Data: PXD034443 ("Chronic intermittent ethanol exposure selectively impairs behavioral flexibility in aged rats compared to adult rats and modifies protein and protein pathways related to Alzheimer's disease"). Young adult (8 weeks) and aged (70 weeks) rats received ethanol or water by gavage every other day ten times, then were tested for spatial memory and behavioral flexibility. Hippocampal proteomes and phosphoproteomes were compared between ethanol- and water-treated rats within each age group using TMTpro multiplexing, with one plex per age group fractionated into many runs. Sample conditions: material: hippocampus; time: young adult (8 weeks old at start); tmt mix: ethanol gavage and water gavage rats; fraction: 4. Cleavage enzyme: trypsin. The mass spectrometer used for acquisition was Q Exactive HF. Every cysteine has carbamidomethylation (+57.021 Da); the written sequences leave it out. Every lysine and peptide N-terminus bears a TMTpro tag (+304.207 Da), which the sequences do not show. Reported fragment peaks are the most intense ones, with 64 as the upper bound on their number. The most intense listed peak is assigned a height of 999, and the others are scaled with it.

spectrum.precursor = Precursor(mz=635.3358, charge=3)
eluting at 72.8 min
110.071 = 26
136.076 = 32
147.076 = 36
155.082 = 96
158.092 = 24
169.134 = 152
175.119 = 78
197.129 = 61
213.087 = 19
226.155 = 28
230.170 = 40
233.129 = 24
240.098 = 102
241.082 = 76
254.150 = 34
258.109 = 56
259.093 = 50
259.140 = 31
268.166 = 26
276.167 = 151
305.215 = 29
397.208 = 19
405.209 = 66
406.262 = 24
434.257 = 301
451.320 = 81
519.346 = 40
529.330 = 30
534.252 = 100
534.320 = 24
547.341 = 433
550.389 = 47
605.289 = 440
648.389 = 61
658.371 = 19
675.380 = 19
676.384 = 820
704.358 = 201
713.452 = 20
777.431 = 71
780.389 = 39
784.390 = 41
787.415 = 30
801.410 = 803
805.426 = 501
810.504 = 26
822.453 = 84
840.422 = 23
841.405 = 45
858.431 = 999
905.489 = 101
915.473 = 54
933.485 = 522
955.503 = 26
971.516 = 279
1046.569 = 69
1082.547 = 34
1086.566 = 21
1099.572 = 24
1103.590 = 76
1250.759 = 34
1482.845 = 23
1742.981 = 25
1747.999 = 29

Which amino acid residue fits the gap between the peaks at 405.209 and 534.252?
Delta = 129.043; match: glutamate (E) (residue mass 129.043).

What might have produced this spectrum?
- ELEEQLGPVAEETR | almost certain, 99%

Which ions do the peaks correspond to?
y1+ (175.119); y2+ (276.167); y3+ (405.209); y4+ (534.252); y5+ (605.289); y6+ (704.358); y7+ (801.410); y8+ (858.431); y9+ (971.516); y10+ (1099.572); b1+ (434.257); b2+ (547.341); b3+ (676.384); b4+ (805.426); b5+ (933.485); b6+ (1046.569); b7+ (1103.590); y1-NH3+ (158.092); y2-NH3+ (259.140); y7-NH3+ (784.390); y8-H2O+ (840.422); y8-NH3+ (841.405); y10-NH3+ (1082.547); b2-H2O+ (529.330); b3-H2O+ (658.371); b4-H2O+ (787.415); b5-H2O+ (915.473); b7-NH3+ (1086.566); a1+ (406.262); a2+ (519.346); a3+ (648.389); a4+ (777.431); a5+ (905.489); internal GP (155.082); internal PV-CO (169.134); internal PV (197.129); internal EQ-H2O (240.098); internal EE-H2O (241.082); internal GPV (254.150); internal EQ (258.109); internal EE (259.093); internal LGP (268.166); internal PVAE (397.208); whole tag (305.215)

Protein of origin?
Apolipoprotein E (Apoe, P02650), residues 87 to 100; the same sequence is also encoded elsewhere (other genes: 1).

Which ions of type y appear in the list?
y1, y2, y3, y4, y5, y6, y7, y8, y9 and y10.

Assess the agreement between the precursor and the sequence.
The error is -0.2 ppm, given a calculated m/z of 635.3359.

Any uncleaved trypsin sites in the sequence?
No, none.